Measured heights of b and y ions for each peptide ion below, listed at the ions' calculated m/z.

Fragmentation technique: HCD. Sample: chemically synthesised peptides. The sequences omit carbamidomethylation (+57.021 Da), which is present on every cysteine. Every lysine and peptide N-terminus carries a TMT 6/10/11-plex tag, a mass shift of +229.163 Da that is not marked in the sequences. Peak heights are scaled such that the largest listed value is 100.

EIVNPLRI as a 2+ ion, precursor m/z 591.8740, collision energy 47
> [132.1019, 2] (y(1))
> [288.2030, 8] (y(2))
> [359.2128, 70] (b(1))
> [472.2969, 81] (b(2))
> [498.3398, 13] (y(4))
> [526.3267, 2] (b(7)++)
> [571.3653, 66] (b(3))
> [612.3828, 5] (y(5))
> [685.4082, 100] (b(4))
> [711.4512, 24] (y(6))
> [782.4610, 4] (b(5))
> [824.5353, 9] (y(7))

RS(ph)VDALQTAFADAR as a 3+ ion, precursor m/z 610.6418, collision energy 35
> [175.1190, 14] (y(1))
> [193.6393, 4] (b(1)++)
> [246.1561, 100] (y(2))
> [277.1385, 15] (b(2)++)
> [290.1479, 2] (y(5)++)
> [361.1830, 4] (y(3))
> [384.1862, 76] (b(4)++)
> [386.2713, 2] (b(1))
> [419.7047, 37] (b(5)++)
> [432.2201, 7] (y(4))
> [476.2467, 16] (b(6)++)
> [540.2761, 16] (b(7)++)
> [579.2885, 16] (y(5))
> [590.7999, 2] (b(8)++)
> [626.3184, 3] (b(9)++)
> [650.3256, 14] (y(6))
> [699.8527, 1] (b(10)++)
> [735.3712, 2] (b(11)++)
> [751.3734, 20] (y(7))
> [767.3651, 2] (b(4))
> [792.8846, 4] (b(12)++)
> [879.4319, 10] (y(8))
> [951.4862, 2] (b(6))
> [992.5160, 3] (y(9))
> [1063.5531, 7] (y(10))
> [1178.5801, 1] (y(11))

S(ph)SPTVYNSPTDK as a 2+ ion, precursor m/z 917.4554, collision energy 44
> [376.2757, 100] (y(1))
> [397.1686, 19] (b(1))
> [484.2006, 2] (b(2))
> [491.3027, 15] (y(2))
> [592.3503, 5] (y(3))
> [689.4031, 33] (y(4))
> [776.4351, 12] (y(5))
> [781.3694, 1] (b(5))
> [890.4781, 6] (y(6))
> [1053.5414, 6] (y(7))

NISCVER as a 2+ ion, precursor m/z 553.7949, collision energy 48
> [175.1190, 100] (y(1))
> [304.1616, 8] (y(2))
> [344.2131, 69] (b(1))
> [403.2299, 7] (y(3))
> [457.2972, 38] (b(2))
> [544.3292, 44] (b(3))
> [563.2606, 6] (y(4))
> [650.2927, 12] (y(5))
> [704.3599, 28] (b(4))
> [763.3767, 6] (y(6))
> [803.4283, 3] (b(5))

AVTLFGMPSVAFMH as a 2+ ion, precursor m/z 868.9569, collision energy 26
> [156.0768, 100] (y(1))
> [287.1172, 51] (y(2))
> [301.2073, 8] (b(1))
> [400.2757, 13] (b(2))
> [434.1856, 31] (y(3))
> [501.3234, 10] (b(3))
> [505.2228, 25] (y(4))
> [614.4075, 14] (b(4))
> [761.4759, 25] (b(5))
> [788.3760, 35] (y(7))
> [818.4974, 17] (b(6))
> [949.5378, 93] (b(7))
> [976.4379, 12] (y(9))
> [1133.6227, 12] (b(9))
> [1232.6910, 17] (b(10))
> [1303.7281, 29] (b(11))
> [1337.6381, 8] (y(12))
> [1450.7966, 31] (b(12))
> [1581.8370, 34] (b(13))

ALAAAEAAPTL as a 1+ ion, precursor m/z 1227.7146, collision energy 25
> [301.2073, 2] (b(1))
> [330.2024, 2] (y(3))
> [414.2914, 3] (b(2))
> [485.3285, 6] (b(3))
> [556.3656, 8] (b(4))
> [627.4027, 10] (b(5))
> [756.4453, 19] (b(6))
> [827.4824, 36] (b(7))
> [898.5195, 100] (b(8))
> [1096.6200, 3] (b(10))

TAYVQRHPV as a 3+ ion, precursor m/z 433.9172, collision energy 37
> [215.1390, 84] (y(2))
> [331.2179, 18] (b(1))
> [352.1979, 7] (y(3))
> [402.2550, 67] (b(2))
> [474.7769, 100] (b(6)++)
> [508.2990, 9] (y(4))
> [543.3063, 21] (b(7)++)
> [565.3184, 57] (b(3))
> [636.3576, 22] (y(5))
> [664.3867, 22] (b(4))
> [735.4260, 8] (y(6))
> [792.4453, 13] (b(5))
> [948.5464, 8] (b(6))

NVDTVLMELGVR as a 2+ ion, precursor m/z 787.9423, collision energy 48
> [175.1190, 100] (y(1))
> [274.1874, 11] (y(2))
> [331.2088, 21] (y(3))
> [344.2131, 88] (b(1))
> [443.2816, 20] (b(2))
> [444.2929, 47] (y(4))
> [558.3085, 94] (b(3))
> [573.3355, 8] (y(5))
> [659.3562, 75] (b(4))
> [704.3760, 13] (y(6))
> [758.4246, 68] (b(5))
> [817.4600, 21] (y(7))
> [871.5087, 41] (b(6))
> [916.5284, 8] (y(8))
> [1002.5491, 11] (b(7))
> [1017.5761, 25] (y(9))
> [1132.6030, 7] (y(10))

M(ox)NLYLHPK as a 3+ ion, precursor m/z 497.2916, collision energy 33
> [237.1679, 7] (y(2)++)
> [305.6974, 12] (y(3)++)
> [376.2757, 8] (y(1))
> [473.3285, 100] (y(2))
> [491.2485, 4] (b(2))
> [509.2731, 6] (b(6)++)
> [604.3326, 8] (b(3))
> [610.3874, 5] (y(3))
> [723.4715, 1] (y(4))
> [767.3959, 14] (b(4))
> [880.4800, 20] (b(5))

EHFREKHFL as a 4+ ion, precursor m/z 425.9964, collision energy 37
> [132.1019, 8] (y(1))
> [248.6395, 6] (b(2)++)
> [279.1703, 16] (y(2))
> [359.2128, 25] (b(1))
> [400.2242, 11] (b(4)++)
> [429.2521, 37] (b(6)+++)
> [464.7455, 10] (b(5)++)
> [474.9384, 100] (b(7)+++)
> [496.2717, 22] (b(2))
> [523.9612, 3] (b(8)+++)
> [529.8190, 4] (y(6)++)
> [603.3533, 8] (y(7)++)
> [643.3745, 12] (b(6)++)
> [928.4838, 3] (b(5))

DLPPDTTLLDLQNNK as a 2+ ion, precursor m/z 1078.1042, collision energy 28
> [345.1971, 47] (b(1))
> [376.2757, 8] (y(1))
> [458.2812, 100] (b(2))
> [490.3187, 5] (y(2))
> [555.3340, 17] (b(3))
> [604.3616, 10] (y(3))
> [732.4202, 9] (y(4))
> [767.4137, 57] (b(5))
> [845.5042, 36] (y(5))
> [849.4672, 93] (y(13)++)
> [868.4614, 3] (b(6))
> [906.0092, 10] (y(14)++)
> [960.5312, 15] (y(6))
> [969.5090, 4] (b(7))
> [1073.6152, 11] (y(7))
> [1082.5931, 5] (b(8))
> [1186.6993, 5] (y(8))
> [1195.6771, 6] (b(9))
> [1287.7469, 6] (y(9))
> [1310.7041, 22] (b(10))
> [1388.7947, 35] (y(10))
> [1423.7882, 3] (b(11))
> [1551.8468, 4] (b(12))
> [1600.8744, 8] (y(12))
> [1697.9271, 27] (y(13))
> [1811.0112, 5] (y(14))

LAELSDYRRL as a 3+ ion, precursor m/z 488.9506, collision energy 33
> [304.1874, 100] (y(4)++)
> [343.2543, 5] (b(1))
> [405.2169, 5] (y(6)++)
> [414.2914, 7] (b(2))
> [461.7589, 13] (y(7)++)
> [543.3340, 26] (b(3))
> [561.7988, 3] (y(9)++)
> [656.4180, 5] (b(4))
> [858.4770, 28] (b(6))

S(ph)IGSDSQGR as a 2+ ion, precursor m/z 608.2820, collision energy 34
> [175.1190, 30] (y(1))
> [232.1404, 6] (y(2))
> [360.1990, 4] (y(3))
> [397.1686, 22] (b(1))
> [447.2310, 100] (y(4))
> [562.2579, 5] (y(5))
> [567.2741, 7] (b(3))
> [649.2900, 6] (y(6))
> [706.3115, 26] (y(7))
> [769.3331, 24] (b(5))
> [819.3955, 25] (y(8))